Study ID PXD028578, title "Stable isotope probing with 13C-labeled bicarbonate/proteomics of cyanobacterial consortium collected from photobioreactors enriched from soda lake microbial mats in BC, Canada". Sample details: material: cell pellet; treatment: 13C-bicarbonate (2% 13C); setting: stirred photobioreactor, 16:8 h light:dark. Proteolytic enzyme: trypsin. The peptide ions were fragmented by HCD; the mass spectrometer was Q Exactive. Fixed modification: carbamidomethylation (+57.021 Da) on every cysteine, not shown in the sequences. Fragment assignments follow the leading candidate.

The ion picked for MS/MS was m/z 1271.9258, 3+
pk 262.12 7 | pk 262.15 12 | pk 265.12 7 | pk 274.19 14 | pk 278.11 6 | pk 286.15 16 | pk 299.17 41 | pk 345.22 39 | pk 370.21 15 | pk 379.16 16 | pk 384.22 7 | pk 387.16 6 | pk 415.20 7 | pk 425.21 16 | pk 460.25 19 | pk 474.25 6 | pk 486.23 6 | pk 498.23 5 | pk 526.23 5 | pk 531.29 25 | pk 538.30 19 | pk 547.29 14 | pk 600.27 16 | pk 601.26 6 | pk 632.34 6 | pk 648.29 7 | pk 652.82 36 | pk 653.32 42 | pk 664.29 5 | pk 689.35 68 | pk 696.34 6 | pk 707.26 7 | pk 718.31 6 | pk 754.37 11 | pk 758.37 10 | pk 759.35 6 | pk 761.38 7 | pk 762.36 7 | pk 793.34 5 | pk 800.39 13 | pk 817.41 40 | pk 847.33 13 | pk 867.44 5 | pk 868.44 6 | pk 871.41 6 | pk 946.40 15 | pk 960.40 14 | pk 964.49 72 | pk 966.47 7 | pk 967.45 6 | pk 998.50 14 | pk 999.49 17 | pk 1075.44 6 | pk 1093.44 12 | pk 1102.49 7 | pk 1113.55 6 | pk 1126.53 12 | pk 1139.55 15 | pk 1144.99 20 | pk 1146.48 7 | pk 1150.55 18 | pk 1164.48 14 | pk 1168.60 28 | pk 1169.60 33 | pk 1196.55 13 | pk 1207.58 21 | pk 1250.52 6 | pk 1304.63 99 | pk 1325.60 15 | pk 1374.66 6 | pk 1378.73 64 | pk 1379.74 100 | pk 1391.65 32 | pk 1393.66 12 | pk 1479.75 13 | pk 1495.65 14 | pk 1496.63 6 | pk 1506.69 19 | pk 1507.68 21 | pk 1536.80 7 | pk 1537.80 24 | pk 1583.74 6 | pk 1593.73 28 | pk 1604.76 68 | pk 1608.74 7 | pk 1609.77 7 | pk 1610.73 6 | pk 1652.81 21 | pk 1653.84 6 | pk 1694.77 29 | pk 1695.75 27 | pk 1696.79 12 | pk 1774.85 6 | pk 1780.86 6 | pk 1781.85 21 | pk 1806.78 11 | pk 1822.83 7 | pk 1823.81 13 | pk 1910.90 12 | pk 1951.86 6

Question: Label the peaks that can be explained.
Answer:
  274.19 y2+ +VR
  345.22 y3+ +A
  460.25 y4+ +D
  531.29 y5+ +A
  632.34 y6+ +T
  689.35 y7+ +G
  817.41 y8+ +Q
  964.49 y9+ +F
  1150.55 y10+ +W
  1207.58 y11+ +G
  1304.63 y12+ +P
  652.82 y12++
  1391.65 y13+ +S
  696.34 y13++
  1506.69 y14+ +D
  1593.73 y15+ +S
  1694.77 y16+ +T
  1822.83 y17+ +Q
  265.12 b2+ +TY
  379.16 b3+ +N
  526.23 b4+ +F
  1495.65 b13+
  1608.74 b14+ +I
  800.39 y8-NH3+
  1374.66 y13-NH3+
  1250.52 b11-NH3+
  1774.85 b16-H2O+
  384.22 internal-LAAQ
  653.32 y12++ M+1
  1507.68 y14+ M+1

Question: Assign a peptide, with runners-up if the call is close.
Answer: TYNFSSFTDGFVEILAAQQTSDSPGWFQGTADAVR - 0.99